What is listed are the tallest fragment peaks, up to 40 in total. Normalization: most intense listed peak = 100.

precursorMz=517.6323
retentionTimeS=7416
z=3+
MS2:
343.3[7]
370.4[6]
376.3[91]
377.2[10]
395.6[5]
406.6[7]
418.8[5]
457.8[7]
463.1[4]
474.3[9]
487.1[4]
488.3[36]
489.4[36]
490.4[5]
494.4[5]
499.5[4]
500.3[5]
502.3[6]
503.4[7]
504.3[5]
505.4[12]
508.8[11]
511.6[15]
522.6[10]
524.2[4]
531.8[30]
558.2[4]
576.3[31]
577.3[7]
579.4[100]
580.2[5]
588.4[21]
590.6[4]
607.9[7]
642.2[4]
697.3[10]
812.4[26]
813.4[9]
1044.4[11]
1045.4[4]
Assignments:
* 376.3 = y1 +K(tmt)
* 489.4 = y2 +L
* 576.3 = y3 +S
* 370.4 = y4(2+) +Y
* 343.3 = b1 +(tmt)-I
* 697.3 = b5
* 812.4 = b6 +D
* 406.6 = b6(2+)
* 488.3 = b7(2+) +Y
* 531.8 = b8(2+) +S
* 588.4 = b9(2+) +L
* 418.8 = y5-H2O(2+)
* 1044.4 = b8-H2O
* 522.6 = b8-H2O(2+)
* 579.4 = b9-H2O(2+)
* 377.2 = y1 isotope
* 490.4 = y2 isotope
* 577.3 = y3 isotope
* 813.4 = b6 isotope
* 1045.4 = b8-H2O isotope
Leading candidate: (tmt)-IPAGEDYSLK(tmt)
Chance of being right: 99%
Next best: nothing close
PTMs: a TMT 6/10/11-plex tag on the N-terminus and a TMT 6/10/11-plex tag on K10; Theoretical neutral mass: 1549.8758 Da; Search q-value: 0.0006; Protein: Protein SGT1 homolog (Sugt1, Q9CX34); Location: 183-192; Organism: Mus musculus; Neutral mass: 1549.875 Da

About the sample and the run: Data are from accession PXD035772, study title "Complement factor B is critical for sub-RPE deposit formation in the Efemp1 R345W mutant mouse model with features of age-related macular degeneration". This sample is of Mus musculus origin. Proteins were cut into peptides with trypsin. Instrument used: Orbitrap Fusion Lumos. Fragmentation used: CID. Fragment masses are of low resolution, good to about 0.5 m/z.